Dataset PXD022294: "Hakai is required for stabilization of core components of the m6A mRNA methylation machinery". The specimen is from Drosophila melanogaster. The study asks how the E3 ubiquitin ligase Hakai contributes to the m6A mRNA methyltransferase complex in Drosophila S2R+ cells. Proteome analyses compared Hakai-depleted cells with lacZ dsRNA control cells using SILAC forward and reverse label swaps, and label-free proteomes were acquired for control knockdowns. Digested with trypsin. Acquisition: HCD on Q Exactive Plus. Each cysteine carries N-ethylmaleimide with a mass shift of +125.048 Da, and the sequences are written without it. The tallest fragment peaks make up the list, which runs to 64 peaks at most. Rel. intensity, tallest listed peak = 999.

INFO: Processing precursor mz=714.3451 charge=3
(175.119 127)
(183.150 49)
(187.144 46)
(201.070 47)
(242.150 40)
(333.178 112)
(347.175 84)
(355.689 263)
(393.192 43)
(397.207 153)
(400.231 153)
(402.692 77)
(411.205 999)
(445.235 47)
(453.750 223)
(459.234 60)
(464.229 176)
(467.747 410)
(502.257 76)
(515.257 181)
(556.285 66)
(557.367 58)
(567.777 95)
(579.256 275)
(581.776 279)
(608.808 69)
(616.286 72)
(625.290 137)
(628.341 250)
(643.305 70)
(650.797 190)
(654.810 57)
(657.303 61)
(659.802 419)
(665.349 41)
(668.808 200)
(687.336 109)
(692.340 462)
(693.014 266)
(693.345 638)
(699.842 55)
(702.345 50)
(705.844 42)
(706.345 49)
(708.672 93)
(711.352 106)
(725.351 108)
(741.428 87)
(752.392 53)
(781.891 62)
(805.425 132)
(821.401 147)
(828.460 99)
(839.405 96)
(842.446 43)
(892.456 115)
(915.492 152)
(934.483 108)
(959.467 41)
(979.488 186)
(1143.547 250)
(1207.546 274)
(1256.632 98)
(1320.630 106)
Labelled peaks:
175.12: y1+
393.19: y3+
464.23: y4+
579.26: y5+
692.34: y6+
805.43: y7+
892.46: y8+
979.49: y9+
1207.55: y10+
1320.63: y11+
556.29: b5+
693.35: b6+
347.18: b6++
821.40: b7+
411.21: b7++
934.48: b8+
467.75: b8++
581.78: b9++
625.29: b10++
668.81: b11++
725.35: b12++
781.89: b13++
839.41: b14++
400.23: y4-CH4SO+
515.26: y5-CH4SO+
628.34: y6-CH4SO+
741.43: y7-CH4SO+
828.46: y8-CH4SO+
915.49: y9-CH4SO+
1143.55: y10-CH4SO+
1256.63: y11-CH4SO+
402.69: b7-NH3++
459.23: b8-NH3++
616.29: b10-H2O++
659.80: b11-H2O++
665.35: a6+
693.01: precursor-CH4SO+++
708.67: precursor-NH3+++
242.15: internal-QI
Match: GLDRNHQICSSIIDAAM[+15.9949]R, 99%
Modifications: oxidation on M17 | Calculated mass: 2140.0154 Da | Precursor error: -0.9 ppm | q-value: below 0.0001 | Protein match: Proteasome-associated protein ECM29 homolog (CG8858, Q9V677) | Neutral mass: 2140.013 Da | Stretches of unproven order: G1-N5, A16-M17